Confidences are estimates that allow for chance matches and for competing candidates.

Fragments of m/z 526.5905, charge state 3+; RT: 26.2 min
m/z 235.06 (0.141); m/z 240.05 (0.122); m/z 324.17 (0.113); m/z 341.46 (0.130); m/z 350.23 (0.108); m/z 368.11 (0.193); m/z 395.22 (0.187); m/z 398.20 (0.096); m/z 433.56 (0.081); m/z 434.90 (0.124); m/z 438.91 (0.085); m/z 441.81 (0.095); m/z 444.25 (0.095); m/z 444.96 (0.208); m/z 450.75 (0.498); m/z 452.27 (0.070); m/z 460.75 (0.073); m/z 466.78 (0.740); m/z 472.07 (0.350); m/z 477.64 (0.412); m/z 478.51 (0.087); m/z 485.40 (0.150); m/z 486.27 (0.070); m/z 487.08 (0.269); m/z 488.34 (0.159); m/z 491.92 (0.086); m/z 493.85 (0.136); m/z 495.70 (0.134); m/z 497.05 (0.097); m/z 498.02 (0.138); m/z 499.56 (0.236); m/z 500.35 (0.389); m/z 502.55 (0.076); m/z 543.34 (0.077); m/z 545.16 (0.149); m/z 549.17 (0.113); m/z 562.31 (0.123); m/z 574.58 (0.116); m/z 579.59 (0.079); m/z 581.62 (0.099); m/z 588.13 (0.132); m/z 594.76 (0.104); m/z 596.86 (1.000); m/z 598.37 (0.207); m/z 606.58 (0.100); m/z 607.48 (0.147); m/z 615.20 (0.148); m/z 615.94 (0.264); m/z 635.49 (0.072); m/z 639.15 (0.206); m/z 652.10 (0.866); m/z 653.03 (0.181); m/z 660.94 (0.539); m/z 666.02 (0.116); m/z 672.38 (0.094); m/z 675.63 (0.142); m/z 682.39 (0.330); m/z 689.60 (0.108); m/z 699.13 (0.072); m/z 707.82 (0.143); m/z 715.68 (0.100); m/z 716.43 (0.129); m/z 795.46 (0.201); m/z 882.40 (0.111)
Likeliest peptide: [+27.9949]-TQQYPHLHQQNR
How sure: 75%
Could also be: T[+27.9949]QQYPHLHQQNR - 10%; anything else - 15%
Measured neutral mass: 1576.750 Da
What each peak is, taking the likeliest candidate: y4+ = 545.16; y5+ = 682.39; y6+ = 795.46; y7++ = 466.78; y9++ = 596.86; y10++ = 660.94; b4+ = 549.17; b9++ = 581.62; b2-H2O+ = 240.05; b3-H2O+ = 368.11

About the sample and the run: Organisms in this study: Mus musculus and Rattus norvegicus. Conditions of this sample: material: brain membrane fraction; treatment: affinity purification with anti-RTN4R; method: Orbitrap Elite, CID top10. Enzymatic digestion was performed using trypsin. MS2 resolution: low (0.5 m/z tolerance).